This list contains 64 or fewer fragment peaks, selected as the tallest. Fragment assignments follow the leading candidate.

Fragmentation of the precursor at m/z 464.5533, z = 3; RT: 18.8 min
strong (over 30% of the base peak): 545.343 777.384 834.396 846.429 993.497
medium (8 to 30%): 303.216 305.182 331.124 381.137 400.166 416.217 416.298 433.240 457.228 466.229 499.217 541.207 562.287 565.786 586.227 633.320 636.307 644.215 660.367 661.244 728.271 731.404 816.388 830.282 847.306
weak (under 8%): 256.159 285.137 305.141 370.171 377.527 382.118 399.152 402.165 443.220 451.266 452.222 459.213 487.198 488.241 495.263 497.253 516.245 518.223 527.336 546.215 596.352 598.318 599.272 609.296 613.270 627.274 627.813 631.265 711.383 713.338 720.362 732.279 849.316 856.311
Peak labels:
303.22  y2
416.30  y3
545.34  y4
660.37  y5
731.40  y6
846.43  y7
993.50  y8
497.25  y8^2+
565.79  y9^2+
377.53  y9^3+
609.30  y10^2+
399.15  b3
546.22  b4
661.24  b5
331.12  b5^2+
732.28  b6
847.31  b7
527.34  y4-18
488.24  y8-18^2+
381.14  b3-18
518.22  a4
487.20  internal SHFD
Putative peptide: C[Propionamide]SHFDADEIKR (secure)
Formula: C58H90N18O20S; Mass error: +5.8 ppm; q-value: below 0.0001; Species: Homo sapiens; Precursor neutral mass: 1390.638 Da; Cleavage: one end was not made by the enzyme; Order not fixed by the main ion series: K10-R11

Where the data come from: The biological source of the sample is Homo sapiens. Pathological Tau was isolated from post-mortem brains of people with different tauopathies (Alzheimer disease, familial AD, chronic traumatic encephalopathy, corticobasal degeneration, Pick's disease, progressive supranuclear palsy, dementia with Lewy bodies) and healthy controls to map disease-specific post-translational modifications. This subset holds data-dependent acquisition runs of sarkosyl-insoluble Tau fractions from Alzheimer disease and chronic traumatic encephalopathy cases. The sample: material: cerebral cortex; clinical group: chronic traumatic encephalopathy; extract: sarkosyl-insoluble fraction. Digestion was done with trypsin. The data come from timsTOF Pro.